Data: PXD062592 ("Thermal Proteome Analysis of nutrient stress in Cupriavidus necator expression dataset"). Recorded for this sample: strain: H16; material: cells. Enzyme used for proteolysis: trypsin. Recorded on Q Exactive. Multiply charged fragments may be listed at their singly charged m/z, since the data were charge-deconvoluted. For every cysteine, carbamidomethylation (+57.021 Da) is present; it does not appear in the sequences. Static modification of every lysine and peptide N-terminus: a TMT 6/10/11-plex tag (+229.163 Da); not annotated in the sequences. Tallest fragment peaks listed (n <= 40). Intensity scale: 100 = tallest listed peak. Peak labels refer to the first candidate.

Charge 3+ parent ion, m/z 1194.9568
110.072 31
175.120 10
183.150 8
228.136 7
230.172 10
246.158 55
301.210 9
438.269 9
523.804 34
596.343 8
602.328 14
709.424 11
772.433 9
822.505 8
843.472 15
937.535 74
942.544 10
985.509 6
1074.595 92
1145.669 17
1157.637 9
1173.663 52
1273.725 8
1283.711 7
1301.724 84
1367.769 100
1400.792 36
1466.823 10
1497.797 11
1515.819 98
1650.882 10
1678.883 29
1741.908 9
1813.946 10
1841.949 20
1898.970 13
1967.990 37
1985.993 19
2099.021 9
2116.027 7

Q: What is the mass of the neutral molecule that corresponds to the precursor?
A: 3581.849 Da, from (m/z − 1.00728) × 3.

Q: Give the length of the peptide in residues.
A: Peptide length = 32 residues.

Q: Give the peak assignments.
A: 1367.769 (y14), 1515.819 (b12), 1074.595 (b8), 1301.724 (b10), 937.535 (b7), 246.158 (y2), 1173.663 (b9), 1967.990 (b16-H2O), 1400.792 (b11), 110.072 (Imm-H), 1678.883 (b13), 1841.949 (b14), 1985.993 (b16), 1145.669 (a9), 843.472 (y9), 602.328 (y6), 1898.970 (b15), 709.424 (b5), 1497.797 (b12-H2O), 1650.882 (a13), 230.172 (cleaved tag), 942.544 (y10), 1813.946 (a14), 175.120 (y1), 1157.637 (y12), 772.433 (y8), 301.210 (b1), 2099.021 (b17-H2O), 438.269 (b2), 596.343 (b4), 822.505 (b6), 1273.725 (a10), 1283.711 (b10-H2O), 228.136 (VQ internal)

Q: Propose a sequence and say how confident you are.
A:
1. AHTGLLDHVQVDYYGSMVPISQVAAVGLADAR | 99%

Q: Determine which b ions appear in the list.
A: b1, b2, b4, b5, b6, b7, b8, b9, b10, b11, b12, b13, b14, b15 and b16.

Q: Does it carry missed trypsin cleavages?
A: No site was missed.

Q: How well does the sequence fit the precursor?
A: Against the calculated m/z of 1194.9574, the error is -0.5 ppm.

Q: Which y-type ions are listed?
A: y1, y2, y6, y8, y9, y10, y12 and y14.